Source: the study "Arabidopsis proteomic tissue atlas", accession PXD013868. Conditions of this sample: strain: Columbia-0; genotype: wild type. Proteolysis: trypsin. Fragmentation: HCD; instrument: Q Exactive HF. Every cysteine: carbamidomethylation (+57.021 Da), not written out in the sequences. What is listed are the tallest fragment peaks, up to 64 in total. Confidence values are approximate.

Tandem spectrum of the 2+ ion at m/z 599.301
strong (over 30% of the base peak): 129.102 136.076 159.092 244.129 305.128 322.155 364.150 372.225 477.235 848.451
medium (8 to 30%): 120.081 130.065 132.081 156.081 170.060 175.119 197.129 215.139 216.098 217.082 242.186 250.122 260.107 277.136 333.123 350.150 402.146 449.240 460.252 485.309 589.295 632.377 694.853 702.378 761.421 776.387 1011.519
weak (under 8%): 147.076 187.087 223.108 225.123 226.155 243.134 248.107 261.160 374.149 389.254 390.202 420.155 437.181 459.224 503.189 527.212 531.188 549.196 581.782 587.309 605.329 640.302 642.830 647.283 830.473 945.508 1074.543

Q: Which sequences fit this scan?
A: WYSEFLKPQ
Probability: 99%
Competing matches: none

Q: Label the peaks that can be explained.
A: y1 (147.076) | y2 (244.129) | y3 (372.225) | y4 (485.309) | y5 (632.377) | y6 (761.421) | y7 (848.451) | y8 (1011.519) | b2 (350.150) | b3 (437.181) | a2 (322.155) | int. SE (217.082) | int. KP (226.155) | int. LK (242.186) | int. FL (261.160) | int. SEF (364.150) | int. FLK (389.254) | int. EFL (390.202) | int. SEFL (477.235) | int. YSEF (527.212) | Imm-F (120.081) | Imm-Y (136.076) | Imm-W (159.092)

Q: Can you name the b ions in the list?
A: b2 and b3.